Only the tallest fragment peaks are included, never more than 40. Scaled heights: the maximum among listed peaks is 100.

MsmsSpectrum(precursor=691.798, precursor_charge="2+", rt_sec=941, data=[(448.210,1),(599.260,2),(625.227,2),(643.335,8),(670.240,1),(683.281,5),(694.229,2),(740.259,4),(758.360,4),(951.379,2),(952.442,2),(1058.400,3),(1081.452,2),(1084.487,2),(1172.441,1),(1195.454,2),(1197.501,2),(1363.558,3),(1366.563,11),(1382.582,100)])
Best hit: WDEGHDPIEER
Match probability: 90%
Chemical formula: C59H83N17O22
Matched intensity: 80%
Bond coverage: 4 of 10
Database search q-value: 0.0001
From protein: Aminotransferase class I/classII large domain-containing protein (PDIGIT_LOCUS2766, A0A9W4U657)
Location: 183-193
Stretches of unproven order: W1-E3, P7-R11
Fragment annotation:
1382.582,prec
643.335,y5
683.281,prec-NH3 2+
740.259,b6
758.360,y6
952.442,y8
625.227,b5
448.210,y7 2+

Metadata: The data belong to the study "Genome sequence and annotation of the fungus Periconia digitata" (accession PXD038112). Sample origin: Periconia digitata. Proteins were proteolysed with trypsin. Analysis was carried out on timsTOF Pro.